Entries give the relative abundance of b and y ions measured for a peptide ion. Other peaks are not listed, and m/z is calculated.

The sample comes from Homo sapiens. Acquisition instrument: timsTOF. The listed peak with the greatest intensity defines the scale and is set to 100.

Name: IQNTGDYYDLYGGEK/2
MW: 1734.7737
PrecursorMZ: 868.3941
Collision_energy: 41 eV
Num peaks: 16
242.150 61 b2
356.193 100 b3
390.198 35 y4
457.241 86 b4
514.262 8 b5
553.262 40 y5
666.346 39 y6
781.373 69 y7
792.352 31 b7
944.436 56 y8
1070.443 21 b9
1107.499 82 y9
1222.526 24 y10
1279.548 58 y11
1380.595 51 y12
1494.638 14 y13

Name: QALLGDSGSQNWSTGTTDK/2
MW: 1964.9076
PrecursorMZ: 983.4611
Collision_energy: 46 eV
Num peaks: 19
200.103 57 b2
313.187 21 b3
363.187 65 y3
426.271 80 b4
521.257 72 y5
598.320 51 b6
622.304 59 y6
685.352 61 b7
709.336 100 y7
742.373 70 b8
829.405 35 b9
895.416 7 y8
957.464 22 b10
1009.458 37 y9
1137.517 45 y10
1224.549 34 y11
1281.571 32 y12
1368.603 33 y13
1483.630 38 y14

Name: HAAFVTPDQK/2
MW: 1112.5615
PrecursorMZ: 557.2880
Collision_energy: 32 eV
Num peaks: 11
209.103 50 b2
275.171 50 y2
427.209 47 b4
487.251 26 y4
526.277 100 b5
588.299 54 y5
627.325 37 b6
687.367 58 y6
839.405 39 b8
905.473 44 y8
967.463 60 b9